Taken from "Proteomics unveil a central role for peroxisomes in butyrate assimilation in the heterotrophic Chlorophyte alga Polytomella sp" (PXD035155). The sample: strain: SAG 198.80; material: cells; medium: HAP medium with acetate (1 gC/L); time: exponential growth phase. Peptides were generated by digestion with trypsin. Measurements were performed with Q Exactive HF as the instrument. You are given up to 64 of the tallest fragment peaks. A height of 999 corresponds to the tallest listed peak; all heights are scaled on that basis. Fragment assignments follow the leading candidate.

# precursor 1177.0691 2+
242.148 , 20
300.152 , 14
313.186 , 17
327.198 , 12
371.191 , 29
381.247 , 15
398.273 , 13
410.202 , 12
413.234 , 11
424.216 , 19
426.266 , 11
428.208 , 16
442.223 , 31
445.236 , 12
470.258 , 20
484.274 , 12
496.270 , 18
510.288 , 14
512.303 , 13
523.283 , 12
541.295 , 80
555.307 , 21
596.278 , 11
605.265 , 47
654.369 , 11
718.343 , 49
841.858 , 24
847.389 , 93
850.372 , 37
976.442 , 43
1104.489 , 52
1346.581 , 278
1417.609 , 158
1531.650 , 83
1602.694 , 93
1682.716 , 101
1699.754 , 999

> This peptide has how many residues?
Residues: 23.

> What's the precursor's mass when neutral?
Computed: 2352.124 Da. Method: (m/z − 1.00728) × 2.

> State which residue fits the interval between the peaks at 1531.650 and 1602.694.
The spacing of 71.044 matches alanine (A), whose residue mass is 71.037.

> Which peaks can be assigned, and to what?
445.236 = y4, 605.265 = y5, 718.343 = y6, 847.389 = y7, 976.442 = y8, 1104.489 = y9, 1346.581 = y12, 1417.609 = y13, 1531.650 = y14, 1602.694 = y15, 1699.754 = y16, 850.372 = y16^2+, 242.148 = b3, 313.186 = b4, 426.266 = b5, 541.295 = b6, 654.369 = b7, 428.208 = y4-NH3, 1682.716 = y16-NH3, 841.858 = y16-NH3^2+, 523.283 = b6-H2O, 398.273 = a5, 300.152 = ALD internal, 327.198 = AAAL internal, 371.191 = AALD internal, 413.234 = ALDL internal

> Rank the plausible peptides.
VAAALDLPANAGNAQEELC[+57.0215]SNPK
Confidence in the match: confident, 99%

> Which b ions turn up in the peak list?
b3, b4, b5, b6 and b7.

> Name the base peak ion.
m/z 1699.754 = y16; the last 16 residues (PANAGNAQEELCSNPK), charge 1+.

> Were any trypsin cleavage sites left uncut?
No, none.

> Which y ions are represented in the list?
y4, y5, y6, y7, y8, y9, y12, y13, y14, y15 and y16.